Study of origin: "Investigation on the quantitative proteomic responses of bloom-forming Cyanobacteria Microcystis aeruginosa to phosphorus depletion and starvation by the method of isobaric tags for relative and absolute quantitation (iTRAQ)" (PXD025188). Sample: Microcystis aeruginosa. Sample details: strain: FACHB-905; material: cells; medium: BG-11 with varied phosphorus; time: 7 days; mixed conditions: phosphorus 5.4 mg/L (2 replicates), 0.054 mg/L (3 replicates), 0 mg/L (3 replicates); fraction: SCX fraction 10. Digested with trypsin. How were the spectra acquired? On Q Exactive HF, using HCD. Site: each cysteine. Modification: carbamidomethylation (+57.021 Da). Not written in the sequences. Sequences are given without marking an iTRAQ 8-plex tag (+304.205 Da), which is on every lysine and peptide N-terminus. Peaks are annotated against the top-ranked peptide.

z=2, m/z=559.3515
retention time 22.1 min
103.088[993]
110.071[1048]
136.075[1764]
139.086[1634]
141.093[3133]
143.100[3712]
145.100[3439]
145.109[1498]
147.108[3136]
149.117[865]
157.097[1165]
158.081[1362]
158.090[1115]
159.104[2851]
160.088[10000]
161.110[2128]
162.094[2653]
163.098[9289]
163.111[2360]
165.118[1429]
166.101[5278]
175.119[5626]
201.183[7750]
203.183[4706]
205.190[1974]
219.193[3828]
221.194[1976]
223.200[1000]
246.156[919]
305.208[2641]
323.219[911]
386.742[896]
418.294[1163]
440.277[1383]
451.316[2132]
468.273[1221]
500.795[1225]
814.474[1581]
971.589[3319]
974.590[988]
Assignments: y_1 at 175.12 | y_2 at 246.16 | y_1-17 at 158.09
Best match: GGVALAVAR
Conf.: very likely, 90%
Precursor error: -3.4 ppm; Share of listed intensity explained: 7%; Cleavages seen: 2 of 8; Protein: Signal recognition particle receptor FtsY (ftsY, B0JNC6); Residues: 409-417; Protein's organism: Microcystis aeruginosa